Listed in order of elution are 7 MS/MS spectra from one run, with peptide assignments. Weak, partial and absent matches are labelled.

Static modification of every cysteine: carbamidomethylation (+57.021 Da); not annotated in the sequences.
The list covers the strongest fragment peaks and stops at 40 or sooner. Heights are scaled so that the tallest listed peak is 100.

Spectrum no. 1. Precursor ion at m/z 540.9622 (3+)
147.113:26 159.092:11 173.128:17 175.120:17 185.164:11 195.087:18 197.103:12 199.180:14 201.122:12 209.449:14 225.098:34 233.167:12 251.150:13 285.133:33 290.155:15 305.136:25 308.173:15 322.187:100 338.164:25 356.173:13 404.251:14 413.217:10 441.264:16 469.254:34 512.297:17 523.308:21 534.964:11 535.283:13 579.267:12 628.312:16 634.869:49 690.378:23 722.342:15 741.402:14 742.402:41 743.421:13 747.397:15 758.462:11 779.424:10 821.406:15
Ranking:
  HSQPWQVLVASRGR 90%
Mods: none
Error: +0.2 ppm
Protein's organism: Homo sapiens
Order not shown by the fragments: P4-V7, L8-G13
Assignments:
147.113 26 ?
159.092 11 immonium W
173.128 17 ?
175.120 17 y1
185.164 11 ?
195.087 18 ?
197.103 12 a2
199.180 14 ?
201.122 12 ?
209.449 14 ?
225.098 34 b2
233.167 12 ?
251.150 13 ?
285.133 33 ?
290.155 15 ?
305.136 25 ?
308.173 15 ?
322.187 100 ?
338.164 25 ?
356.173 13 ?
404.251 14 ?
413.217 10 ?
441.264 16 ?
469.254 34 ?
512.297 17 ?
523.308 21 ?
534.964 11 p-H2O+++
535.283 13 p-NH3+++
579.267 12 ?
628.312 16 ?
634.869 49 y11++
690.378 23 y12-NH3++
722.342 15 ?
741.402 14 ?
742.402 41 y13++
743.421 13 ?
747.397 15 ?
758.462 11 y7
779.424 10 ?
821.406 15 ?

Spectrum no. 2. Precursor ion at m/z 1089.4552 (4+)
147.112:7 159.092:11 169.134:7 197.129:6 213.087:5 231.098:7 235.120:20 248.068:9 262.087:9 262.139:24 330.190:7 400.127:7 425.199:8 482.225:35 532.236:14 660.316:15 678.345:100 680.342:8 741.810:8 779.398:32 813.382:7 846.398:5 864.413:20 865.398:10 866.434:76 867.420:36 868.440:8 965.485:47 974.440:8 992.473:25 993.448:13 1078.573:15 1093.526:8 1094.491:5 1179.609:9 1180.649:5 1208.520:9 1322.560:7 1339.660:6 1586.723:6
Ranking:
  HPINSEWQTDNCETCTCYETEISCCTLVSTPVGYDK 99%
Mods: only the fixed ones
Error: +0.3 ppm
Protein's organism: Homo sapiens
Order not shown by the fragments: H1-P2, I3-W7, E13-I22, S23-C24, P31-V32
Assignments:
147.112 7 y1
159.092 11 immonium W
169.134 7 PV-CO internal
197.129 6 PV internal
213.087 5 ET-H2O internal
231.098 7 ET internal
235.120 20 b2
248.068 9 ?
262.087 9 TC internal
262.139 24 y2
330.190 7 b3-H2O
400.127 7 ?
425.199 8 y3
482.225 35 y4
532.236 14 ?
660.316 15 b6-H2O
678.345 100 y6
680.342 8 ?
741.810 8 b12++
779.398 32 y7
813.382 7 ?
846.398 5 b7-H2O
864.413 20 b7
865.398 10 ?
866.434 76 y8
867.420 36 ?
868.440 8 ?
965.485 47 y9
974.440 8 b8-H2O
992.473 25 b8
993.448 13 ?
1078.573 15 y10
1093.526 8 b9
1094.491 5 ?
1179.609 9 y11
1180.649 5 ?
1208.520 9 b10
1322.560 7 b11
1339.660 6 y12
1586.723 6 y14

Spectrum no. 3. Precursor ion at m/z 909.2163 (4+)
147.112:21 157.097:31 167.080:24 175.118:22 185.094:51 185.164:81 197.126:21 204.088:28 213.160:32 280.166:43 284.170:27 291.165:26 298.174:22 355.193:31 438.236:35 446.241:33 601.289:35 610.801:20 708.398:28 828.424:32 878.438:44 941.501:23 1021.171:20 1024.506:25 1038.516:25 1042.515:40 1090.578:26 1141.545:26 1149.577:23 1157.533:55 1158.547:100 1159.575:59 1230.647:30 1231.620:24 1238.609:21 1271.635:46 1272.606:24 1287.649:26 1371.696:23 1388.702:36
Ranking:
  VLPSLGISNVFTSHADLSGISNHSNIQVSEM[Oxidation]VHK 60%
Assignments:
147.112 21 y1
157.097 31 ?
167.080 24 ?
175.118 22 ?
185.094 51 ?
185.164 81 a2
197.126 21 ?
204.088 28 ?
213.160 32 b2
280.166 43 ?
284.170 27 y2
291.165 26 ?
298.174 22 ?
355.193 31 ?
438.236 35 ?
446.241 33 ?
601.289 35 ?
610.801 20 ?
708.398 28 ?
828.424 32 ?
878.438 44 ?
941.501 23 ?
1021.171 20 ?
1024.506 25 ?
1038.516 25 ?
1042.515 40 ?
1090.578 26 ?
1141.545 26 ?
1149.577 23 ?
1157.533 55 ?
1158.547 100 ?
1159.575 59 ?
1230.647 30 ?
1231.620 24 ?
1238.609 21 ?
1271.635 46 ?
1272.606 24 ?
1287.649 26 y11
1371.696 23 ?
1388.702 36 ?

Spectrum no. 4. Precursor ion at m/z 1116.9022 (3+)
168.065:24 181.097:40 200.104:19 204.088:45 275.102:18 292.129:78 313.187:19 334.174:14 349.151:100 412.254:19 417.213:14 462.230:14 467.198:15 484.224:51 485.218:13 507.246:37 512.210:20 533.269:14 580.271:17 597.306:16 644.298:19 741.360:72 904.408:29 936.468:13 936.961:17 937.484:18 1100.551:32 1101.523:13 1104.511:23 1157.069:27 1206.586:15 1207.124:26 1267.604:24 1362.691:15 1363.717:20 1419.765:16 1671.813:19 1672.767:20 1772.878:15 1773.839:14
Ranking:
  YQGYIGAALVLGGVDVTGPHLYSIYPHGSTDK 99%
Mods: none
Error: +0.6 ppm
Protein's organism: Homo sapiens
Order not shown by the fragments: Y1-Q2, G6-L9, G12-D15, G18-L21, S23-I24, G28-K32
Assignments:
168.065 24 ?
181.097 40 ?
200.104 19 GAA internal
204.088 45 ?
275.102 18 b2-NH3
292.129 78 b2
313.187 19 IGAA internal
334.174 14 GYI internal
349.151 100 b3
412.254 19 ?
417.213 14 ?
462.230 14 ?
467.198 15 ?
484.224 51 ?
485.218 13 ?
507.246 37 y5
512.210 20 b4
533.269 14 ?
580.271 17 ?
597.306 16 ?
644.298 19 y6
741.360 72 y7
904.408 29 y8
936.468 13 y17++
936.961 17 ?
937.484 18 b9
1100.551 32 y21++
1101.523 13 ?
1104.511 23 y10
1157.069 27 y22++
1206.586 15 ?
1207.124 26 ?
1267.604 24 y11
1362.691 15 y27++
1363.717 20 ?
1419.765 16 ?
1671.813 19 y15
1672.767 20 ?
1772.878 15 y16
1773.839 14 ?

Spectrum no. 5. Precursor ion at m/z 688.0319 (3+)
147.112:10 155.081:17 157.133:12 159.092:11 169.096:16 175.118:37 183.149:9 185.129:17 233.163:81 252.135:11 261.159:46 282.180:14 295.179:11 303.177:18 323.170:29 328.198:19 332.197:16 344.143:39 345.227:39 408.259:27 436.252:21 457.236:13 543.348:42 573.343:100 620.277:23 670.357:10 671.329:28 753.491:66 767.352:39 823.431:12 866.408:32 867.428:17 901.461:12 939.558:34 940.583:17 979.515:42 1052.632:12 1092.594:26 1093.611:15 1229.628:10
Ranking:
  FLALEASTHLLVFGMEQR 99%
Mods: none
Error: +1.0 ppm
Protein's organism: Homo sapiens
Order not shown by the fragments: F1-L2, L4-T8, G14-E16
Assignments:
147.112 10 ?
155.081 17 ?
157.133 12 ?
159.092 11 ?
169.096 16 ?
175.118 37 y1
183.149 9 ?
185.129 17 ?
233.163 81 a2
252.135 11 ?
261.159 46 b2
282.180 14 ?
295.179 11 ?
303.177 18 y2
323.170 29 ?
328.198 19 ?
332.197 16 b3
344.143 39 ?
345.227 39 ?
408.259 27 ?
436.252 21 ?
457.236 13 ?
543.348 42 ?
573.343 100 ?
620.277 23 y5
670.357 10 ?
671.329 28 ?
753.491 66 ?
767.352 39 y6
823.431 12 ?
866.408 32 y7
867.428 17 ?
901.461 12 y16++
939.558 34 ?
940.583 17 ?
979.515 42 y8
1052.632 12 ?
1092.594 26 y9
1093.611 15 ?
1229.628 10 y10

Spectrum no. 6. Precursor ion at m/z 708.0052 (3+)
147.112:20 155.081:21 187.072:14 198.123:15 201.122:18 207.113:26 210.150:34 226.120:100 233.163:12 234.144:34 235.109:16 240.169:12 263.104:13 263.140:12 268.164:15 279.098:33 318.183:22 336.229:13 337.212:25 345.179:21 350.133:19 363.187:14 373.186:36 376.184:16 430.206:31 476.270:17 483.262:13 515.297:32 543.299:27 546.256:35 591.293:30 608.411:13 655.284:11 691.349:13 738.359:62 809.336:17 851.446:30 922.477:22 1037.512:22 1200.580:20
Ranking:
  YAGESFPGIYDALFDIESK 99%
Mods: none
Error: -0.2 ppm
Order not shown by the fragments: Y1-A2, G3-F6, P7-G8
Assignments:
147.112 20 y1
155.081 21 ?
187.072 14 ?
198.123 15 ?
201.122 18 ?
207.113 26 a2
210.150 34 ?
226.120 100 ?
233.163 12 ?
234.144 34 y2
235.109 16 b2
240.169 12 ?
263.104 13 ?
263.140 12 ?
268.164 15 PGI internal
279.098 33 ?
318.183 22 ?
336.229 13 ?
337.212 25 ?
345.179 21 y3-H2O
350.133 19 YDA internal
363.187 14 y3
373.186 36 ?
376.184 16 LFD internal
430.206 31 ?
476.270 17 y4
483.262 13 ?
515.297 32 ?
543.299 27 ?
546.256 35 PGIYD internal
591.293 30 y5
608.411 13 ?
655.284 11 b6
691.349 13 ?
738.359 62 y6
809.336 17 b8
851.446 30 y7
922.477 22 y8
1037.512 22 y9
1200.580 20 y10

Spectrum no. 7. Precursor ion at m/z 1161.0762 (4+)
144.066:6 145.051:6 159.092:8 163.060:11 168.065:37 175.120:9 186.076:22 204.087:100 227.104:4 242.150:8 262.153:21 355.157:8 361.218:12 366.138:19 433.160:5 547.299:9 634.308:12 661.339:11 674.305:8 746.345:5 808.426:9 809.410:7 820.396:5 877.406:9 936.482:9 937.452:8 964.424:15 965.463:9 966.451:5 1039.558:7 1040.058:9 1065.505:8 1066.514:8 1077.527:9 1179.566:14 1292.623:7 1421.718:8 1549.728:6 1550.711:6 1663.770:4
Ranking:
  LQKPLTFNDLVKPVCLPNPGMM[Oxidation]LQPEQLCWISGWGATEEK 30%
  LQKPLTFNDLVKPVCLPNPGM[Oxidation]MLQPEQLCWISGWGATEEK 30%
Assignments (top candidate):
144.066 6 ?
145.051 6 ?
159.092 8 immonium W
163.060 11 ?
168.065 37 ?
175.120 9 ?
186.076 22 ?
204.087 100 ?
227.104 4 ?
242.150 8 b2
262.153 21 ?
355.157 8 ?
361.218 12 ?
366.138 19 ?
433.160 5 ?
547.299 9 ?
634.308 12 y6
661.339 11 ?
674.305 8 ?
746.345 5 ?
808.426 9 ?
809.410 7 ?
820.396 5 y7
877.406 9 y8
936.482 9 ?
937.452 8 ?
964.424 15 y9
965.463 9 ?
966.451 5 ?
1039.558 7 ?
1040.058 9 ?
1065.505 8 ?
1066.514 8 y18++
1077.527 9 y10
1179.566 14 ?
1292.623 7 ?
1421.718 8 ?
1549.728 6 ?
1550.711 6 ?
1663.770 4 ?

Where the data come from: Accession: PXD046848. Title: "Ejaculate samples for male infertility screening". This sample is of Homo sapiens origin. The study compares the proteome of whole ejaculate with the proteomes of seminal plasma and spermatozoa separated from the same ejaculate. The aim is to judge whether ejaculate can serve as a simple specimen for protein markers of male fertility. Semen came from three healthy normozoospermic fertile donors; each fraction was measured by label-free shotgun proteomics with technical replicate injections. Sample details: material: seminal plasma; clinical group: healthy normozoospermic fertile. The digesting enzyme was trypsin. Which instrument? Q Exactive HF.